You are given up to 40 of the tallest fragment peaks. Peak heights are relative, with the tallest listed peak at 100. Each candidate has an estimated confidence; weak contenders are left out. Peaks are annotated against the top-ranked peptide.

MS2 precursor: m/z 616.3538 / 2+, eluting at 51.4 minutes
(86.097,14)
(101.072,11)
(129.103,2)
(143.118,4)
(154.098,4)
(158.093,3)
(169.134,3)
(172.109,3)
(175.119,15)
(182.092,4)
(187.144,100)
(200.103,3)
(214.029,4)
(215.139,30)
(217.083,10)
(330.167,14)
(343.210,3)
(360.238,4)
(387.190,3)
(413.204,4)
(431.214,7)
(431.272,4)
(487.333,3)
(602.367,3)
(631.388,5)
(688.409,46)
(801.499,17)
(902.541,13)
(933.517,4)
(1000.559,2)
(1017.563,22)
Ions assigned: 86.097 (immonium L/I), 158.093 (y(1)-17), 175.119 (y(1)), 187.144 (a(2)), 215.139 (b(2)), 217.083 (internal DT), 330.167 (b(3)), 343.210 (y(3)-17), 360.238 (y(3)), 387.190 (internal DTLG), 413.204 (b(4)-18), 431.214 (b(4)), 431.272 (y(4)), 631.388 (y(6)), 688.409 (y(7)), 801.499 (y(8)), 902.541 (y(9)), 1017.563 (y(10))
Peptide matches: {"TLDTLGSLAGKR": "99%"}
Chemical formula: C52H94N16O18
Theoretical neutral mass: 1230.6932 Da
Mass error: -0.1 ppm
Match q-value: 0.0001
Neutral mass: 1230.693 Da

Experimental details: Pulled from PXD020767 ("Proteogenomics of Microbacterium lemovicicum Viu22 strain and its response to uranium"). The sample material stems from Microbacterium sp. LEw-1055. Recorded for this sample: strain: Viu22. Enzyme: trypsin. Source instrument: Q Exactive HF.